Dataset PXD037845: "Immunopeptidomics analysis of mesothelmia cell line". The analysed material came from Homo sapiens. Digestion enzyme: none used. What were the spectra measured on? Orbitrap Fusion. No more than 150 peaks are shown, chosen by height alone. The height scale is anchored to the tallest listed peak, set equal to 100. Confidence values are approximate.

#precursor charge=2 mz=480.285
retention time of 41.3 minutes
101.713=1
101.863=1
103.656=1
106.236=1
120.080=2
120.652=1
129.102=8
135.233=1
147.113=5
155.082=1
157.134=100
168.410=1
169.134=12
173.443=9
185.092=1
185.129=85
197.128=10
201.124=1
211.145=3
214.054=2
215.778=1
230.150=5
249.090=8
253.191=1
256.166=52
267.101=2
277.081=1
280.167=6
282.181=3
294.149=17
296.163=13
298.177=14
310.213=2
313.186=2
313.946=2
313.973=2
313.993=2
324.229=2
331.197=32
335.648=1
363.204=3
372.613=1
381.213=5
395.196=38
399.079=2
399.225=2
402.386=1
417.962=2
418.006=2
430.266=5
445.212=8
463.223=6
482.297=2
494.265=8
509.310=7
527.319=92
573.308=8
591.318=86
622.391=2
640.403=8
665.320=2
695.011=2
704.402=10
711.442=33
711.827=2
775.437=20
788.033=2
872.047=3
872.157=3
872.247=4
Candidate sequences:
- AIALPVTM[Oxidation]K, 99%
Modified residues: oxidation on M8
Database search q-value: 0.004
Fragment annotation: y1 = 147.113, y2 = 294.149, y3 = 395.196, y4 = 494.265, y5 = 591.318, y5^2+ = 296.163, y6 = 704.402, y7 = 775.437, b2 = 185.129, b3 = 256.166, y1-H2O = 129.102, y2-CH4SO = 230.150, y3-CH4SO = 331.197, y4-CH4SO = 430.266, y5-CH4SO = 527.319, y5-H2O = 573.308, y6-CH4SO = 640.403, y7-CH4SO = 711.442, a2 = 157.134, int(PV-CO) = 169.134, int(PV) = 197.128, int(VT) = 201.124, int(LP) = 211.145, int(TM[Oxidation]) = 249.090, int(PVT-H2O) = 280.167, int(ALP) = 282.181, int(PVT) = 298.177, int(LPV) = 310.213, int(PVTM[Oxidation]) = 445.212